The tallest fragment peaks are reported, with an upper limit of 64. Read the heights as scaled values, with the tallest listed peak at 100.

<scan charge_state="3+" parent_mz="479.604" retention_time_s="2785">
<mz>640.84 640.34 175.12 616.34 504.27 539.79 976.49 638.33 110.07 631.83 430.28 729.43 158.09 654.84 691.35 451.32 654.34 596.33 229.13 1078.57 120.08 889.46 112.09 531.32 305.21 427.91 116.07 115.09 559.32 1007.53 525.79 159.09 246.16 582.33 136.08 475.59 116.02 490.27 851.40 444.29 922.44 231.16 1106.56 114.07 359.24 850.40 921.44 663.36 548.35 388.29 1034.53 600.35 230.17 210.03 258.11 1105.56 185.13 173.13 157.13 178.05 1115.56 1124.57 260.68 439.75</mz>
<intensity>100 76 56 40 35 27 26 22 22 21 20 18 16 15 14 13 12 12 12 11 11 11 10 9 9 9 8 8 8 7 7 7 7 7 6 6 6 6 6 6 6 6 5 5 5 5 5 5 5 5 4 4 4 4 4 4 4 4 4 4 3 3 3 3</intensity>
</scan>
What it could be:
1. [TMTpro]-RSC[Carbamidomethyl]LGEALAR, 65%
2. [TMTpro]-RSC[Carbamidomethyl]IGEALAR, 35%
Annotation (top candidate):
112.09  imm. R-NH3
157.13  int AL-CO
158.09  y1-NH3
175.12  y1
185.13  int AL
229.13  y2-NH3
231.16  b1++
246.16  y2
258.11  int GEA
305.21  intact tag
359.24  y3
430.28  y4
439.75  b5++
504.27  b6++
531.32  b2-NH3
539.79  b7++
548.35  b2
559.32  y5
596.33  b8++
616.34  y6
691.35  b3-NH3
729.43  y7
889.46  y8
976.49  y9
1007.53  b6
1078.57  b7

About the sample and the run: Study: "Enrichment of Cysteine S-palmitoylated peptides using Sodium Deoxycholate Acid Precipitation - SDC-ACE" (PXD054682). Species in the dataset: Acyrthosiphon pisum and Mus musculus. Experimental condition: material: tissue membrane protein fraction (pooled TMT mix of six tissues); tmt channels: kidney, heart, brain, liver, brown adipose tissue, white adipose tissue (2 replicates each), tissue mixture; extract: SDC-ACE enriched de-palmitoylated peptides; method: TMTpro labelling, high pH RP fractionation, Orbitrap Exploris 480, HCD; fraction: high pH fraction 04. Digestion protease: trypsin. Fragmentation: HCD.